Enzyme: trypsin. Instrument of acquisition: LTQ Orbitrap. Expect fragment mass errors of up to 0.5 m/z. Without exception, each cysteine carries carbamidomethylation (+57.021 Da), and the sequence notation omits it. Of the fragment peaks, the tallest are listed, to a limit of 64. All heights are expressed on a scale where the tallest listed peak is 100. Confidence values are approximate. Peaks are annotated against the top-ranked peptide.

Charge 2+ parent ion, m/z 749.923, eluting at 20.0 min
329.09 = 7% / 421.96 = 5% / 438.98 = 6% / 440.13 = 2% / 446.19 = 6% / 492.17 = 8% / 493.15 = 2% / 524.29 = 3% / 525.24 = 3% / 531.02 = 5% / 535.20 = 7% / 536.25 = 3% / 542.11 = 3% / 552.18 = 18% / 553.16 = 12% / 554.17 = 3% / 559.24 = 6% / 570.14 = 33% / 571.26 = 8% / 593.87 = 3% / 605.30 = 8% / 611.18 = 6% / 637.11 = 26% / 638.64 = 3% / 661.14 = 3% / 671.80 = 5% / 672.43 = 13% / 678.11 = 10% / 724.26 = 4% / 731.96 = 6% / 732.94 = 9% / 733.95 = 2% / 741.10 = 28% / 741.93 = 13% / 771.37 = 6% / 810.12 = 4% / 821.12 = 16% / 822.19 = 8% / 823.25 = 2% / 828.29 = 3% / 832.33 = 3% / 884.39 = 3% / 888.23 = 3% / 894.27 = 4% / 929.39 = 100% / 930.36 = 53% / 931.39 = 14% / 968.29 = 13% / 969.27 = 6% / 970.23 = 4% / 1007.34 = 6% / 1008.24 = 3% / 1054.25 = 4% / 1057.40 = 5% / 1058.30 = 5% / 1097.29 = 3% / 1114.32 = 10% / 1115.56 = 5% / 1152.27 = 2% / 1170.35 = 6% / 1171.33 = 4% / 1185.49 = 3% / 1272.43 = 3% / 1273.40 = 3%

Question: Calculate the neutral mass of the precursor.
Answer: 1497.831 Da. Working: subtract the proton mass 1.00728 from the m/z, then multiply by 2.

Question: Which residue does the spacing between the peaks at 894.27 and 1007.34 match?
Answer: Gap of 113.07 observed, consistent with residue mass 113.08 for leucine or isoleucine (L/I).

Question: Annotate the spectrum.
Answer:
y3 +GPR 329.09
y4 +Y 492.17
y5 +L 605.30
y8 +GGL 832.33
y9 +P 929.39
y10 +Q 1057.40
y11 +G 1114.32
y12 +A 1185.49
y13 +S 1272.43
y13++ 637.11
b6 570.14
b8 +PG 724.26
b10 +GL 894.27
b11 +L 1007.34
b6-H2O 552.18
prec-H2O++ 741.10
y4 iso1 493.15
b6 iso1 571.26
y9 iso1 930.36
b11 iso1 1008.24
y13 iso1 1273.40

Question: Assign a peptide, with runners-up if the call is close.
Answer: LLSAGQPGGLLYGPR
Assignment confidence: confident, 99%